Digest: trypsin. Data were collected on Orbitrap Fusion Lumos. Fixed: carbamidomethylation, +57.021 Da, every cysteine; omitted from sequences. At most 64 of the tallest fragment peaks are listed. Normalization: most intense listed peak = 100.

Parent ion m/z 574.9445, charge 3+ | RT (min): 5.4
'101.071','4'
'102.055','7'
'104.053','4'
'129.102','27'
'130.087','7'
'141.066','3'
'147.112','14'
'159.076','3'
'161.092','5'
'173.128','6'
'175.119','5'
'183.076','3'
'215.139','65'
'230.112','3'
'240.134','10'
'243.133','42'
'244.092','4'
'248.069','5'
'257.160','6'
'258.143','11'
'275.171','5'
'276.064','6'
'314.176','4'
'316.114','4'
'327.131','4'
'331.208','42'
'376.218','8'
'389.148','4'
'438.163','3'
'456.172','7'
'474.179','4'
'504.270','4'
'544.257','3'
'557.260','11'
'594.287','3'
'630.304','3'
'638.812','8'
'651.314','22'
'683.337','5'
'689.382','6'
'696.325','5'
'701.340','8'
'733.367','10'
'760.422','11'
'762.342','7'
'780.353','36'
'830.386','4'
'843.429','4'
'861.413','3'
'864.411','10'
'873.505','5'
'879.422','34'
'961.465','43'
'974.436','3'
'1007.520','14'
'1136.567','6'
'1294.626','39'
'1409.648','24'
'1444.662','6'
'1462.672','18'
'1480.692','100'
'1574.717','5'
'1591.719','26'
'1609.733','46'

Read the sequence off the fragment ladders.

A precursor at m/z 574.9445 with charge 3+ means a neutral mass of 1721.812 Da.

y fragments, read from the C-terminus, starting with one water and one proton (19.018):
y1 147.112: +128.094 = K
y2 275.171: +128.059 = Q
y3 376.218: +101.047 = T
y5 594.287: +218.069 = a gap, perhaps A + M(+15.99), or M + S
y6 651.314: +57.027 = G
y7 780.353: +129.039 = E
y8 879.422: +99.069 = V
y9 1007.520: +128.098 = K
y10 1136.567: +129.047 = E
y12 1294.626: +158.059 = a gap, perhaps A + S, or G + T
y13 1409.648: +115.022 = D
y14 1480.692: +71.044 = A
y15 1609.733: +129.041 = E
Mass difference, last y ion to MH+: 113.09 = L/I

These steps get as far as LEAD<158.059>EKVEG<218.069>TQK, leaving the gaps open. L stands for leucine or isoleucine, which have the same mass.

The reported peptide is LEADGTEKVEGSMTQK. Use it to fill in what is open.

Gap 158.059 -> GT (158.069)
Gap 218.069 -> SM (218.073)
The whole peptide comes to 1721.814 Da, against 1721.812 measured.

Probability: 0.99
Assigned peaks: 147.112 = y1 | 275.171 = y2 | 376.218 = y3 | 594.287 = y5 | 651.314 = y6 | 780.353 = y7 | 879.422 = y8 | 1007.520 = y9 | 1136.567 = y10 | 1294.626 = y12 | 1409.648 = y13 | 1480.692 = y14 | 1609.733 = y15 | 243.133 = b2 | 129.102 = y1-H2O | 130.087 = y1-NH3 | 257.160 = y2-H2O | 258.143 = y2-NH3 | 762.342 = y7-H2O | 861.413 = y8-H2O | 638.812 = y12-H2O 2+ | 696.325 = y13-H2O 2+ | 1462.672 = y14-H2O | 1591.719 = y15-H2O | 215.139 = a2 | 141.066 = int GT-H2O | 159.076 = int GT | 230.112 = int TQ | 244.092 = int ADG | 316.114 = int EAD | 101.071 = imm Q | 102.055 = imm E | 104.053 = imm M